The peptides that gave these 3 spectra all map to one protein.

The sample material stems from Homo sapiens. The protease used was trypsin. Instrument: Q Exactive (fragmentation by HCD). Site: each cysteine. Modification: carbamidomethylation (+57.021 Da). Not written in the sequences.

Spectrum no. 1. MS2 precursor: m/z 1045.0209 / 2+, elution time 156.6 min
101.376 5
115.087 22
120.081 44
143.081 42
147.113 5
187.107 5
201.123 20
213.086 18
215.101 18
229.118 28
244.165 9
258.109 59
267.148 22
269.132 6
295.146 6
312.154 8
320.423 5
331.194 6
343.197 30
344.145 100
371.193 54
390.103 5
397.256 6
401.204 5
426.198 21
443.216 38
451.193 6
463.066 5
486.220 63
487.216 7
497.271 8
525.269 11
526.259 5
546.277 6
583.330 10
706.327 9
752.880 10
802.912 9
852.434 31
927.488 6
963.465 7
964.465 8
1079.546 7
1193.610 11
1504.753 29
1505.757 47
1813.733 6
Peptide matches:
1. [Carbamyl]-VDIDVPDVNVQGPDWHLK | 0.85
Assignments: 115.087 a1, 143.081 b1, 147.113 y1, 187.107 internal DV-CO, 201.123 internal DI-CO, 213.086 internal PD, 215.101 internal DV, 229.118 internal DI, 258.109 b2, 312.154 internal DVP, 343.197 a3, 344.145 internal DID, 371.193 b3, 397.256 y3, 426.198 internal PDVN, 443.216 internal DIDV, 486.220 b4, 525.269 internal PDVNV, 583.330 y4, 752.880 y13++, 852.434 y7, 963.465 y8-NH3, 964.465 y8-NH3 isotope, 1193.610 y10, 1504.753 y13, 1505.757 y13 isotope

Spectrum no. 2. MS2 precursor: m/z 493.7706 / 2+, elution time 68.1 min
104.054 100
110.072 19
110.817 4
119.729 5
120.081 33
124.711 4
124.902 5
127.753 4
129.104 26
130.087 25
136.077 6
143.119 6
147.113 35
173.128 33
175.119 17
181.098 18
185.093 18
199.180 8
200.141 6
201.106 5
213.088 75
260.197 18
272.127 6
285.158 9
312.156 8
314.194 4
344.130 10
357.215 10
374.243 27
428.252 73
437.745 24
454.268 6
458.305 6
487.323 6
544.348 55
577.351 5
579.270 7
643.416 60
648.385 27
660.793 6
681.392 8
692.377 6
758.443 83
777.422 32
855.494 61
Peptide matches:
1. MPDVGLNLK | 0.99
Assignments: 104.054 immonium M, 129.104 y1-H2O, 130.087 y1-NH3, 147.113 y1, 185.093 internal PD-CO, 201.106 a2, 213.088 internal PD, 260.197 y2, 272.127 internal DVG, 285.158 internal GLN, 312.156 internal PDV, 344.130 b3, 357.215 y3-NH3, 374.243 y3, 428.252 y8++, 487.323 y4, 544.348 y5, 643.416 y6, 758.443 y7, 855.494 y8

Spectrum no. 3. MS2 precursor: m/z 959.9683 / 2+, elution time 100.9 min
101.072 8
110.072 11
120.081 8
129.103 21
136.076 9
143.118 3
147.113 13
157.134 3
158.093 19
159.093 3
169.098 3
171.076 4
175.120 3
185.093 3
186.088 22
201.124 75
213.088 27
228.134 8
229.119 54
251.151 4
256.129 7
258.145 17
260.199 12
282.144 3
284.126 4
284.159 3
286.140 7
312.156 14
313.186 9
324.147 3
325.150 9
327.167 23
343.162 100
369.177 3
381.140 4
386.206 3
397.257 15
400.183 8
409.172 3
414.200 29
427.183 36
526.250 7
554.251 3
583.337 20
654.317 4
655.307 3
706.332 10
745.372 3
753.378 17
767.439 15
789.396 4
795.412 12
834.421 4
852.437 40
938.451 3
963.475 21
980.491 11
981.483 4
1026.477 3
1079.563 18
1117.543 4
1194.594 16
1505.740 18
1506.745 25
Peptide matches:
1. DINAPDVDVQGPDWHLK | 0.99
Assignments: 101.072 immonium Q, 110.072 immonium H, 129.103 y1-H2O, 147.113 y1, 158.093 internal NA-CO, 159.093 immonium W, 169.098 internal AP, 185.093 internal PD-CO, 186.088 internal NA, 201.124 a2, 213.088 internal PD, 228.134 internal IN, 229.119 b2, 251.151 internal HL, 260.199 y2, 284.126 internal APD, 312.156 internal PDV, 324.147 internal WH, 325.150 b3-H2O, 343.162 b3, 386.206 a4, 397.257 y3, 400.183 internal DVQG, 414.200 b4, 427.183 internal PDVD, 526.250 internal PDVDV, 583.337 y4, 753.378 y13++, 795.412 y6, 834.421 y7-H2O, 852.437 y7, 963.475 y8-NH3, 980.491 y8, 1079.563 y9, 1194.594 y10, 1505.740 y13, 1506.745 y13 isotope

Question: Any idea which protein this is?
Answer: Neuroblast differentiation-associated protein AHNAK (AHNAK, Q09666).